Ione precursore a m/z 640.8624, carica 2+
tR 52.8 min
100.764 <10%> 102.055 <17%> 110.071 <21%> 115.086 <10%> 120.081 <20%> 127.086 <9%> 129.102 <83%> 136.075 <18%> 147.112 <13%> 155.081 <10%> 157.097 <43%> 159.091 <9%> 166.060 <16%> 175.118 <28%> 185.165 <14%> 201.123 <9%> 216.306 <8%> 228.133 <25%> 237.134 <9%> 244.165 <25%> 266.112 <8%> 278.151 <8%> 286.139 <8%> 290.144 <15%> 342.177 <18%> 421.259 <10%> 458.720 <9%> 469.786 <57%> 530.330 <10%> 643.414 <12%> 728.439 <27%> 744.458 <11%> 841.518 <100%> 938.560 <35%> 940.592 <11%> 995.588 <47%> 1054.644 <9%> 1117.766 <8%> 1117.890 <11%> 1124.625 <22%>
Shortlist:
* GVEGPPTIELLR: 0.99
Chemical formula: C57H97N15O18; Bond coverage: 8 of 11; Protein: Coenzyme A biosynthesis bifunctional protein CoaBC (coaBC, P9WNZ1); Residues: 299-310; Observed mass: 1279.710 Da
What each peak is:
- 175.12: y1
- 530.33: y4
- 643.41: y5
- 744.46: y6
- 841.52: y7
- 421.26: y7²⁺
- 938.56: y8
- 469.79: y8²⁺
- 995.59: y9
- 1124.63: y10
- 157.10: b2
- 286.14: b3
- 129.10: a2
- 127.09: GP-CO internal
- 155.08: GP internal
- 102.06: imm. E

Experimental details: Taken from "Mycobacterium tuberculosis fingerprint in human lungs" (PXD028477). Organisms in this study: Homo sapiens and Mycobacterium tuberculosis H37Rv. Conditions of this sample: material: exhaled breath condensate; extract: total protein, trypsin digest. Digestion of the proteins employed trypsin. Run on Q Exactive HF-X.